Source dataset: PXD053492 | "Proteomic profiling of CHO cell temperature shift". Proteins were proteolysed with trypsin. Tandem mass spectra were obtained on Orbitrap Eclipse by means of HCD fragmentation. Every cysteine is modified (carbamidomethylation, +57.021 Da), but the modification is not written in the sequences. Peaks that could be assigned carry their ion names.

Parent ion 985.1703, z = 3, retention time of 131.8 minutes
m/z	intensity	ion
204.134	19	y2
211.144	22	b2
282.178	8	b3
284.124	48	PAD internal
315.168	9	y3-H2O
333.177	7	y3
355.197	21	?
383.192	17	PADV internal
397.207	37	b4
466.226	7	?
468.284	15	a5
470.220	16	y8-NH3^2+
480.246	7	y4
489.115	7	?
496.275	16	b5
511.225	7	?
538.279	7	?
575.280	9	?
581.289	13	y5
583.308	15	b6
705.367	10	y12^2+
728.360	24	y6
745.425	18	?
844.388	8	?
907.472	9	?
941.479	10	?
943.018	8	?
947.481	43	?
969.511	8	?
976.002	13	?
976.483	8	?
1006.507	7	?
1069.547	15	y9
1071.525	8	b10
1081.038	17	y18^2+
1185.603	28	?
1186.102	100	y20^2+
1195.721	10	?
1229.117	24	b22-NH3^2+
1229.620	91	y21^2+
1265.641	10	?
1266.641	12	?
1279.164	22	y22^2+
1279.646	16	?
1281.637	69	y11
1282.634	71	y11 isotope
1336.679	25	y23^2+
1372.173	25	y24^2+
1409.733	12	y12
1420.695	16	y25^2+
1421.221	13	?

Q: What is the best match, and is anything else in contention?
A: LPADVSPIN[Deamidated]YSLCLKPDLLDFTFEGK (85%); alternatively LPADVSPINYSLCLKPDLLDFTFEGK picked at isotope +1 (5%)

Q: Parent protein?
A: Aminopeptidase (Npepps, A0A8C2LKI6), residues 55 to 80.